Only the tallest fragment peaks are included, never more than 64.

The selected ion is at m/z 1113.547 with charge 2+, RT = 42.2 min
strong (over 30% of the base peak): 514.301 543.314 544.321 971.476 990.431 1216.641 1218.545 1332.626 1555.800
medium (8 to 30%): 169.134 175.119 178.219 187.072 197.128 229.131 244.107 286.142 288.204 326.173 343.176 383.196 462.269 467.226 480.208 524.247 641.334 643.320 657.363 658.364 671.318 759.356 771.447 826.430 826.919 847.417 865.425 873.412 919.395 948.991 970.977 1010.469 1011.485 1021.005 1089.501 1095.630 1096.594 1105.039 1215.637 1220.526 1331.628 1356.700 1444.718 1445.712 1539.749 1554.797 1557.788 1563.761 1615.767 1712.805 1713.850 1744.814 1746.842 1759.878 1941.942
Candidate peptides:
1. GEVPVEGNLLEVAC(+57.02)HC(+57.02)SSLR (good)
Modified residues: carbamidomethylation on C14 and carbamidomethylation on C16
Elemental formula: C92H152N28O32S2
Calculated mass: 2225.0569 Da
Explained intensity: 32%
Backbone bonds with an ion: 15 of 19
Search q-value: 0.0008
Taxon: Homo sapiens
Neutral mass: 2225.079 Da
Residues the ladder does not order: G1-E2, G7-N8, H15-C16
Assigned peaks:
ion	m/z
y1+	175.12
y2+	288.20
y4+	462.27
y6+	759.36
y7+	919.40
y8+	990.43
y9+	1089.50
y10+	1218.55
y11+	1331.63
y12+	1444.72
y14+	1615.77
y15+	1744.81
y17++	970.98
b2+	187.07
b3+	286.14
b4+	383.20
precursor-NH3++	1105.04
int. EVP	326.17
y11+ isotope	1332.63
y12+ isotope	1445.71

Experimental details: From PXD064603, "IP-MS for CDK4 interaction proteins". Sample from Homo sapiens. Experimental condition: strain: HEK-293T; material: cells; genotype: Flag empty vector; treatment: anti-Flag immunoprecipitation; time: 48 h after transfection; extract: Flag M2-agarose pull-down, SDS-PAGE. The proteins had been digested by trypsin. Tandem mass spectra were obtained on Orbitrap Fusion Lumos by means of HCD fragmentation.